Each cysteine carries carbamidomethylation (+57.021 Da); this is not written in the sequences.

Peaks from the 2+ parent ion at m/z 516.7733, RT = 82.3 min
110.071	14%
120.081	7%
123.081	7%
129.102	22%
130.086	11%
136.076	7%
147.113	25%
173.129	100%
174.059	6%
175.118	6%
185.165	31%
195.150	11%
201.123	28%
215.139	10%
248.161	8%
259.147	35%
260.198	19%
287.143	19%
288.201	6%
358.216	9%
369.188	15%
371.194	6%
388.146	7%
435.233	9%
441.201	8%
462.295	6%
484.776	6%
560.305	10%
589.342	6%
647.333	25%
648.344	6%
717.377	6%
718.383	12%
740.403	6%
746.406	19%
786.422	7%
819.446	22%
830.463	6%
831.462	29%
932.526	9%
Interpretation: [Acetyl]-MLVSGAGDIK (confidence 85%)
PTMs: acetylation on the N-terminus | Theoretical neutral mass: 1031.5321 Da | Precursor error: -0.1 ppm | Matched intensity: 33% | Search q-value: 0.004 | Neutral mass: 1031.532 Da | Order not fixed by the main ion series: G5-D8
Marked peaks: 129.102 y1-18, 130.086 y1-17, 147.113 y1, 174.059 b1, 259.147 a2, 260.198 y2, 287.143 b2, 358.216 a3, 560.305 y6, 647.333 y7, 746.406 y8

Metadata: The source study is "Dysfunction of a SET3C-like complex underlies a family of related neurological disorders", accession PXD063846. Organism of origin: Mus musculus. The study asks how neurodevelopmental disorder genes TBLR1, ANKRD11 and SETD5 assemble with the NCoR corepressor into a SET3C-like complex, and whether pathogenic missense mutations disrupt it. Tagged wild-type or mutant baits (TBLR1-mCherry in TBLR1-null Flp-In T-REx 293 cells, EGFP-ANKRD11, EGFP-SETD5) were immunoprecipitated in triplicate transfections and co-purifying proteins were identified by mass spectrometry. Sample conditions: strain: Flp-In T-REx 293; material: cells; genotype: TBLR1 knockout; treatment: bait: wild-type TBLR1-mCherry. The protease here was trypsin. MS/MS fragmentation: HCD.